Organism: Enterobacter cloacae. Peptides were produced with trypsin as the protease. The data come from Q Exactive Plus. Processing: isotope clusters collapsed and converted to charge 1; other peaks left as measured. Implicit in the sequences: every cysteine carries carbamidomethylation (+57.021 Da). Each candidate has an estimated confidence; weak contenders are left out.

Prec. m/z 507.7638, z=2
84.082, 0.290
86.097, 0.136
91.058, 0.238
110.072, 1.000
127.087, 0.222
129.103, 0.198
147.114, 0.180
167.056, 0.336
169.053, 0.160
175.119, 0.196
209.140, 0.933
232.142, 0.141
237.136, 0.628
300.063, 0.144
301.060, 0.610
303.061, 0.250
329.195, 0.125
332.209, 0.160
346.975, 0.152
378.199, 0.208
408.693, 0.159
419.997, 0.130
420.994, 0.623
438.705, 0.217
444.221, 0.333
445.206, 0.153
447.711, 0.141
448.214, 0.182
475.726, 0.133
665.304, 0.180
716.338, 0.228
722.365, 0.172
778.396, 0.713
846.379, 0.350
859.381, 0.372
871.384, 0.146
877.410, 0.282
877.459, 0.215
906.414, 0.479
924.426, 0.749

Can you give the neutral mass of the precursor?
It is 1013.513 Da, since (m/z − 1.00728) × 2 gives that value.

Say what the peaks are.
147.11 → y1 +K
378.20 → y4 +GSS
665.30 → y7 +ATD
778.40 → y8 +L
877.46 → y9 +V
237.14 → b2 +HV
129.10 → y1-H2O
332.21 → b3-H2O
209.14 → a2
84.08 → imm K-NH3
86.10 → imm L/I
110.07 → imm H

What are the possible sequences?
HVLATDGSSK (very high)

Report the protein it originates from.
Alpha-2-macroglobulin (HWQ14_11170, A0A7H8UEC9), residues 1507 to 1516.

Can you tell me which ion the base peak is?
The identity of the m/z 110.072 peak is imm H: the immonium ion of histidine.

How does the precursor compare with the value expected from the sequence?
That is an error of -1.1 ppm, since the calculated m/z is 507.7644.